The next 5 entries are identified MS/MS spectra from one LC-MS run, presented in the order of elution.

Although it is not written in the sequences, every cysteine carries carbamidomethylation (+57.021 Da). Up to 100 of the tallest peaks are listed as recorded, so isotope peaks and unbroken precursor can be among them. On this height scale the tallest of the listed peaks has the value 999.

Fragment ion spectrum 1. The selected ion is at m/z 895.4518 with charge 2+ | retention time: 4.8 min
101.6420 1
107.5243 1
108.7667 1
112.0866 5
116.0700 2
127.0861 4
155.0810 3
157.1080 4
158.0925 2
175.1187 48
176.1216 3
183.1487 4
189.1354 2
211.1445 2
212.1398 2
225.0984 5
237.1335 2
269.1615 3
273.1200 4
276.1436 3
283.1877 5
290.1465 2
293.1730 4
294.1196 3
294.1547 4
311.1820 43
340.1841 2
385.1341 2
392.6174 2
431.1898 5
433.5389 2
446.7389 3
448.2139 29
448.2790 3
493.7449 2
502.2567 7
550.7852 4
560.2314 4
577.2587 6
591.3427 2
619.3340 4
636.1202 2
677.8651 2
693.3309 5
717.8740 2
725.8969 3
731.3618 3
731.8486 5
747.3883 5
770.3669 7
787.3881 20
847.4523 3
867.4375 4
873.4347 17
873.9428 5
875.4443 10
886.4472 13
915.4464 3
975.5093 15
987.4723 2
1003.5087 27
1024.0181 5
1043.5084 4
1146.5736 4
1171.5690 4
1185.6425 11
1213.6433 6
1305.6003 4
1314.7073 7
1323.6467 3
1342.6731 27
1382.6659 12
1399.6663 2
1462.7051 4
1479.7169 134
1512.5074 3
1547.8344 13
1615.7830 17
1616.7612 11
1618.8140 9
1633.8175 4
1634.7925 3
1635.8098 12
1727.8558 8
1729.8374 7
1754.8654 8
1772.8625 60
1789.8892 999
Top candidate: GPRPPNQQQPIEGTDR
Confidence: 0.90
Also possible: n/a
Annotated peaks: 112.0866 is imm R-NH3, 127.0861 is a2, 155.0810 is b2, 157.1080 is y1-H2O, 158.0925 is y1-NH3, 175.1187 is y1, 176.1216 is y1 isotope, 273.1200 is y2-NH3, 283.1877 is a3, 290.1465 is y2, 293.1730 is b3-H2O, 294.1547 is b3-NH3, 311.1820 is b3, 340.1841 is int PIE, 431.1898 is y4-NH3, 448.2139 is y4, 493.7449 is b9-NH3++, 502.2567 is b9++, 550.7852 is b10++, 560.2314 is y5-NH3, 577.2587 is y5, 619.3340 is b6, 693.3309 is int PPNQQQ, 731.3618 is y13-H2O++, 731.8486 is y13-NH3++, 747.3883 is b7, 770.3669 is y7-NH3, 787.3881 is y7, 847.4523 is a8, 875.4443 is b8, 886.4472 is precursor-H2O++, 915.4464 is y8, 975.5093 is a9, 1003.5087 is b9, 1043.5084 is y9, 1171.5690 is y10, 1185.6425 is a11, 1213.6433 is b11, 1342.6731 is b12, 1382.6659 is y12, 1462.7051 is y13-NH3, 1479.7169 is y13, 1615.7830 is b15, 1635.8098 is y14, 1789.8892 is precursor

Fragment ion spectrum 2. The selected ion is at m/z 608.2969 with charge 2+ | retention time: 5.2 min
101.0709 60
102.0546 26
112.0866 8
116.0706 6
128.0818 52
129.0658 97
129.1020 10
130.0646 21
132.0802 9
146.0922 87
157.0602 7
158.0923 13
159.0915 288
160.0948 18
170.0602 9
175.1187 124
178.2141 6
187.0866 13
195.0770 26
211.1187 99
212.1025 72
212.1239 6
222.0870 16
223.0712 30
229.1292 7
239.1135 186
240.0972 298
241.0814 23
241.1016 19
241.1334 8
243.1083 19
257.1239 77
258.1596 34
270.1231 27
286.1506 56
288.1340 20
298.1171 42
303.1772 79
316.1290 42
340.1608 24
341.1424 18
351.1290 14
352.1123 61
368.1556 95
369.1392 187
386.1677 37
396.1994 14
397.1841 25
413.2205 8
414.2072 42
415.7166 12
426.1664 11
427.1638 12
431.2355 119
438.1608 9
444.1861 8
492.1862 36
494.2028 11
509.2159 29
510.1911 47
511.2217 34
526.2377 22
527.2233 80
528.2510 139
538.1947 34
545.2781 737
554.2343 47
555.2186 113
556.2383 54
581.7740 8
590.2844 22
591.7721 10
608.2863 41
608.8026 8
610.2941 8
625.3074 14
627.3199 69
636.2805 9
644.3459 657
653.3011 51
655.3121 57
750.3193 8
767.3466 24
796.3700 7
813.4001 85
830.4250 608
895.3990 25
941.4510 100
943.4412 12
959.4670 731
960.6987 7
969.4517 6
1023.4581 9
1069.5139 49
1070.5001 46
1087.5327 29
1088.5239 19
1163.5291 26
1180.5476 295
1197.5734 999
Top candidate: QQEWVNQQR
Confidence: 0.99
Also possible: n/a
Annotated peaks: 101.0709 is a1, 102.0546 is imm E, 112.0866 is imm R-NH3, 158.0923 is y1-NH3, 159.0915 is imm W, 160.0948 is imm W isotope, 175.1187 is y1, 229.1292 is a2, 239.1135 is b2-H2O, 240.0972 is b2-NH3, 241.1016 is b2-NH3 isotope, 243.1083 is int NQ, 257.1239 is b2, 286.1506 is y2-NH3, 288.1340 is int EW-CO, 298.1171 is int EW-H2O, 303.1772 is y2, 316.1290 is int EW, 368.1556 is b3-H2O, 369.1392 is b3-NH3, 386.1677 is b3, 414.2072 is y3-NH3, 415.7166 is y6++, 431.2355 is y3, 444.1861 is int QEW, 528.2510 is y4-NH3, 545.2781 is y4, 554.2343 is b4-H2O, 555.2186 is b4-NH3, 627.3199 is y5-NH3, 644.3459 is y5, 653.3011 is b5-H2O, 767.3466 is b6-H2O, 813.4001 is y6-NH3, 830.4250 is y6, 895.3990 is b7-H2O, 941.4510 is y7-H2O, 959.4670 is y7, 1023.4581 is b8-H2O, 1069.5139 is y8-H2O, 1070.5001 is y8-NH3, 1087.5327 is y8

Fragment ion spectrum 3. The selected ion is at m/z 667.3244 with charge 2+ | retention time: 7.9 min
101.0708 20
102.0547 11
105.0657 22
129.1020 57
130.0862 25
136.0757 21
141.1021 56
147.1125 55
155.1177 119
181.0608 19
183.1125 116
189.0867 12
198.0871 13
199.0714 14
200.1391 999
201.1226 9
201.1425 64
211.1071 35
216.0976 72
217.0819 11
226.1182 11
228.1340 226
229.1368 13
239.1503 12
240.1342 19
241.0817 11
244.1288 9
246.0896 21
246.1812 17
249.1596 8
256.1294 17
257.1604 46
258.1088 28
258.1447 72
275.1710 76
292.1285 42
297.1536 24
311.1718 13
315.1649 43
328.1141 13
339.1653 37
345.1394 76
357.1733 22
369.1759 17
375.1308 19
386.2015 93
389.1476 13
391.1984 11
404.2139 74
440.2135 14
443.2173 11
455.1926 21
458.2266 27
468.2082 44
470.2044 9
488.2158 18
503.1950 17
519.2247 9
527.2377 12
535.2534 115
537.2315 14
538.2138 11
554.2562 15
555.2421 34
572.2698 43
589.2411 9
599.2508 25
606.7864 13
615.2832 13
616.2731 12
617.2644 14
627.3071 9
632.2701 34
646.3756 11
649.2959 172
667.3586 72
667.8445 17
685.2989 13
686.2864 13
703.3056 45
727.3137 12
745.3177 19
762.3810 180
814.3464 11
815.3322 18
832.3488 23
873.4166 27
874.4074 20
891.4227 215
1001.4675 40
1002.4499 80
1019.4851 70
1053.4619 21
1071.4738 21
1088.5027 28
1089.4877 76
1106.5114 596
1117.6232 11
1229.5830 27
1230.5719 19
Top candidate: NISQELNMEQK
Confidence: 0.99
Also possible: n/a
Annotated peaks: 101.0708 is imm Q, 102.0547 is imm E, 129.1020 is y1-H2O, 130.0862 is y1-NH3, 147.1125 is y1, 183.1125 is int IS-H2O, 198.0871 is int SQ-H2O, 200.1391 is a2, 201.1226 is int IS, 201.1425 is a2 isotope, 211.1071 is b2-NH3, 216.0976 is int SQ, 228.1340 is b2, 229.1368 is b2 isotope, 246.0896 is int NM, 257.1604 is y2-H2O, 258.1088 is int QE, 258.1447 is y2-NH3, 275.1710 is y2, 297.1536 is b3-H2O, 315.1649 is b3, 339.1653 is int ELN-H2O, 345.1394 is int SQE, 357.1733 is int ELN, 375.1308 is int NME, 386.2015 is y3-H2O, 389.1476 is int MEQ, 404.2139 is y3, 458.2266 is int ISQE, 488.2158 is int ELNM, 503.1950 is int NMEQ, 535.2534 is y4, 554.2562 is b5-H2O, 555.2421 is b5-NH3, 572.2698 is b5, 632.2701 is y5-NH3, 649.2959 is y5, 762.3810 is y6, 873.4166 is y7-H2O, 891.4227 is y7, 1001.4675 is y8-H2O, 1002.4499 is y8-NH3, 1019.4851 is y8, 1088.5027 is y9-H2O, 1089.4877 is y9-NH3, 1106.5114 is y9

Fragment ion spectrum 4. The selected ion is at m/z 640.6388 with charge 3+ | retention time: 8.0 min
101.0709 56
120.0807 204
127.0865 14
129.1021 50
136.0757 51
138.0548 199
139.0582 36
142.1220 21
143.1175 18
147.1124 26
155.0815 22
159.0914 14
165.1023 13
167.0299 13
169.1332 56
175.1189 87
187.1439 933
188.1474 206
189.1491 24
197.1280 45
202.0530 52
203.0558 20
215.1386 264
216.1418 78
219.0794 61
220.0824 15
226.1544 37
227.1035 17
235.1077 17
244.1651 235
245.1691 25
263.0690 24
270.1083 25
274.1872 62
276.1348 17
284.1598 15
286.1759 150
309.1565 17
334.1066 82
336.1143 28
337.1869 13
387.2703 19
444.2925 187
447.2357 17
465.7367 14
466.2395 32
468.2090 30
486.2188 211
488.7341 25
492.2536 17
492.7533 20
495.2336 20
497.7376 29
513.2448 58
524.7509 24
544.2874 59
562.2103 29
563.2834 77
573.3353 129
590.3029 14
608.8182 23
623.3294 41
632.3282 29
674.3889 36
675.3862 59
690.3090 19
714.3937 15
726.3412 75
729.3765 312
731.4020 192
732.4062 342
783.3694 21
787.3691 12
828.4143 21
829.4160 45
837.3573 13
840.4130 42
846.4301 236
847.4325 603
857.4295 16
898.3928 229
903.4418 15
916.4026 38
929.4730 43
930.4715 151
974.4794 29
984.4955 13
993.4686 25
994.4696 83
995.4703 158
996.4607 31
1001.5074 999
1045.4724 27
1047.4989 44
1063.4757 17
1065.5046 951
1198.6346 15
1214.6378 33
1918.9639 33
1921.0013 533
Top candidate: EPKPEYGDFQPVSSDPK
Confidence: 0.99
Also possible: n/a
Annotated peaks: 101.0709 is imm Q, 120.0807 is imm F, 129.1021 is y1-H2O, 136.0757 is imm Y, 147.1124 is y1, 226.1544 is y2-H2O, 227.1035 is b2, 244.1651 is y2, 245.1691 is y2 isotope, 337.1869 is b3-H2O, 563.2834 is b5-H2O, 632.3282 is y6, 726.3412 is b6-H2O, 729.3765 is y7, 783.3694 is y14++, 840.4130 is y8-NH3, 857.4295 is y8, 898.3928 is b8-H2O, 916.4026 is b8, 1045.4724 is b9-H2O, 1063.4757 is b9

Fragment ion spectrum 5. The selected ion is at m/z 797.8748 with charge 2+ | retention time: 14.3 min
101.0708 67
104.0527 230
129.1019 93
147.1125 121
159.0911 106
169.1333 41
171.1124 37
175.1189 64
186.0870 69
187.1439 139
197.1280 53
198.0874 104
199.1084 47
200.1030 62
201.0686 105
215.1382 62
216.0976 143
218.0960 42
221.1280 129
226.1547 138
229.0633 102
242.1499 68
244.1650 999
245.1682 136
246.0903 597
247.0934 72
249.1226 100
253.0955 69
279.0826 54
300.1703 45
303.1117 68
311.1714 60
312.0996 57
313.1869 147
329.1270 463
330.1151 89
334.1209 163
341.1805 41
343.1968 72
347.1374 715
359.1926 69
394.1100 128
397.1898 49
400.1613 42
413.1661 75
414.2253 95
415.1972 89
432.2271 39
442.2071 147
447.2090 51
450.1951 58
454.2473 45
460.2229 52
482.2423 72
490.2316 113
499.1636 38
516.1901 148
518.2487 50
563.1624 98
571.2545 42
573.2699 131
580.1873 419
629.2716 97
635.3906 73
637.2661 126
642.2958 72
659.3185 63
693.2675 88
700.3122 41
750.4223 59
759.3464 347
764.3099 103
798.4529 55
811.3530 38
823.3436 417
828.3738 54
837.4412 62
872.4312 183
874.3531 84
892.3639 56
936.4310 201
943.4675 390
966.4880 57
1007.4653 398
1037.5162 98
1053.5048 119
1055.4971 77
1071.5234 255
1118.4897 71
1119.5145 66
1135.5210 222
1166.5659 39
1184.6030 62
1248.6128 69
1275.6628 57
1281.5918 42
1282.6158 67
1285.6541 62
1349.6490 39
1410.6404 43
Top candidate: MNTLQAIWM[+15.9949]MDPK
Confidence: 0.95
Also possible: n/a
Annotated peaks: 101.0708 is imm Q, 104.0527 is imm M, 129.1019 is y1-H2O, 147.1125 is y1, 159.0911 is imm W, 187.1439 is int TL-CO, 197.1280 is int TL-H2O, 198.0874 is int NT-H2O, 200.1030 is int QA, 215.1382 is int TL, 216.0976 is int NT, 218.0960 is a2, 226.1547 is y2-H2O, 229.0633 is b2-NH3, 242.1499 is int LQ, 244.1650 is y2, 245.1682 is y2 isotope, 246.0903 is b2, 247.0934 is b2 isotope, 279.0826 is int M[+15.9949]M, 300.1703 is int IW, 313.1869 is int LQA, 329.1270 is b3-H2O, 330.1151 is b3-NH3, 334.1209 is int WM[+15.9949], 341.1805 is y3-H2O, 343.1968 is int TLQ, 347.1374 is b3, 359.1926 is y3, 394.1100 is int M[+15.9949]MD, 432.2271 is a4, 442.2071 is b4-H2O, 460.2229 is b4, 490.2316 is y4, 571.2545 is b5-NH3, 573.2699 is y5-CH4SO, 580.1873 is int WM[+15.9949]MD, 637.2661 is y5, 642.2958 is b6-NH3, 659.3185 is b6, 759.3464 is y6-CH4SO, 823.3436 is y6, 872.4312 is y7-CH4SO, 936.4310 is y7, 943.4675 is y8-CH4SO, 1007.4653 is y8, 1071.5234 is y9-CH4SO, 1118.4897 is y9-NH3, 1135.5210 is y9, 1184.6030 is y10-CH4SO, 1248.6128 is y10, 1285.6541 is y11-CH4SO, 1349.6490 is y11

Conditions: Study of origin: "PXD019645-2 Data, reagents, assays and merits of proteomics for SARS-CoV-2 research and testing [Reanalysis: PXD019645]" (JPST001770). Proteins were subjected to digestion with trypsin. Instrument used: Orbitrap Fusion Lumos.